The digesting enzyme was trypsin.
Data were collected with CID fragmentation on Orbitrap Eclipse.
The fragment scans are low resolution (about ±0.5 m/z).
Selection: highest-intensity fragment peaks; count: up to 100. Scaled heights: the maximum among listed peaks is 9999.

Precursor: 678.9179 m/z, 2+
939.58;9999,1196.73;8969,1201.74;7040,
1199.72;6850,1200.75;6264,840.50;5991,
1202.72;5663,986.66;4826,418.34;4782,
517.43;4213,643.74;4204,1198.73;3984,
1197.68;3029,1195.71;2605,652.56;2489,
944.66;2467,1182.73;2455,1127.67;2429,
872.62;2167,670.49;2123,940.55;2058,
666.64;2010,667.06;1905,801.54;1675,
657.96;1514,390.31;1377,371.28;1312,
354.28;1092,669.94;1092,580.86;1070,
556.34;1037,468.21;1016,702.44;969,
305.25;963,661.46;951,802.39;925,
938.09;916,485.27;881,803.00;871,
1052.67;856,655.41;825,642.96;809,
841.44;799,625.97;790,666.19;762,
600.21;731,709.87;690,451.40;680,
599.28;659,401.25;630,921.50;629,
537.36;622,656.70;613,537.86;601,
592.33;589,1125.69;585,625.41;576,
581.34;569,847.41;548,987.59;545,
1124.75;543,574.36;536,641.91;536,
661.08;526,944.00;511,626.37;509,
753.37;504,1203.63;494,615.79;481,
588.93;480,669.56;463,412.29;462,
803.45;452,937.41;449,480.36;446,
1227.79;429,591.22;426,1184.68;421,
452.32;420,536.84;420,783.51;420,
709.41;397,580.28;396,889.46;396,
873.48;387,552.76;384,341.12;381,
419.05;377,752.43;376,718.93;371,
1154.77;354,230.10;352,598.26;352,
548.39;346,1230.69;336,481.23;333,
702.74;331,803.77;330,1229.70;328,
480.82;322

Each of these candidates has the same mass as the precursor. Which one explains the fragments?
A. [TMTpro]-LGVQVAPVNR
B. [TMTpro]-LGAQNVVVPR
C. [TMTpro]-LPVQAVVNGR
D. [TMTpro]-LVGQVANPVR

D - [TMTpro]-LVGQVANPVR.

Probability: 99%
Peak identities: 354.28 [y3-NH3] | 371.28 [y3] | 390.31 [a1] | 418.34 [b1] | 468.21 [y4-NH3] | 485.27 [y4] | 517.43 [b2] | 556.34 [y5] | 574.36 [b3] | 655.41 [y6] | 669.94 [precursor-H2O++] | 702.44 [b4] | 801.54 [b5] | 802.39 [b5 13C] | 840.50 [y8] | 841.44 [y8 13C] | 872.62 [b6] | 873.48 [b6 13C] | 939.58 [y9] | 940.55 [y9 13C] | 986.66 [b7] | 987.59 [b7 13C] | 1154.77 [a9] | 1182.73 [b9]